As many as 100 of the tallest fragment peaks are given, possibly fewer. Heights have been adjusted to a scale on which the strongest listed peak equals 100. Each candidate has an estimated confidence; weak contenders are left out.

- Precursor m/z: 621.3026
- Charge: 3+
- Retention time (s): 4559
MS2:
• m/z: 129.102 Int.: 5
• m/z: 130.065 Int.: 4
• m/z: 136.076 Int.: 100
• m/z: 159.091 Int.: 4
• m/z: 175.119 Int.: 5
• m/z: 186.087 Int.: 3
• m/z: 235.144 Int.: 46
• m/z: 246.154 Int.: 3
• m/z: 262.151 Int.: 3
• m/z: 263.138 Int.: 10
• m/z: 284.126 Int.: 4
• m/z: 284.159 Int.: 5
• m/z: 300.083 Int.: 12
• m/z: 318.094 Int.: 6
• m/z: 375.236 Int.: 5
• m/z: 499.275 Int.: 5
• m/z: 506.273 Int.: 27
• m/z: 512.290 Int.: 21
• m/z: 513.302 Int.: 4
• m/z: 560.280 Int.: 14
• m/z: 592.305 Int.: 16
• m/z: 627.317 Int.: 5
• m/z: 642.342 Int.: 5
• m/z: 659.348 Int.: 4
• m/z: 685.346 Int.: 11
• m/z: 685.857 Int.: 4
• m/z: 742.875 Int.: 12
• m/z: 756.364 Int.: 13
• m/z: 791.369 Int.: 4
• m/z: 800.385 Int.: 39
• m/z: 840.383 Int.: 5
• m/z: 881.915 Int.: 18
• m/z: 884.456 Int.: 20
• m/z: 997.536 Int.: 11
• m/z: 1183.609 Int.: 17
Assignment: VYDDSVGEIKEDHLSR
Estimated confidence: secure
Chemical formula: C79H124N22O30 | Calculated mass: 1860.8854 Da | Precursor error: +0.3 ppm | Share of listed intensity explained: 80% | Backbone bonds with an ion: 13 of 15 | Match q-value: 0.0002 | Protein's organism: Caenorhabditis elegans | Neutral mass: 1860.886 Da | Order taken from the database: S5-V6, G7-E8
Ions assigned: 136.076 immonium Y, 235.144 a2, 800.385 y14++, 512.290 y4, 884.456 y7, 881.915 y15++, 1183.609 y10, 592.305 y10++, 756.364 y6, 300.083 internal DDS-H2O, 742.875 y13++, 997.536 y8, 685.346 y12++, 263.138 b2, 318.094 internal DDS, 627.317 y5, 499.275 y8++, 175.119 y1, 375.236 y3, 791.369 y14-H2O++, 262.151 y2

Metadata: Species sampled: Caenorhabditis elegans. Sample conditions: material: whole animals, neuronal proteins labelled by TurboID; genotype: pkc-1(nj3) loss of function; pan-neuronal TurboID; time: young adult; extract: streptavidin-enriched proteins, total peptides. Protein cleavage by trypsin. Instrument = Q Exactive HF; fragmentation = HCD.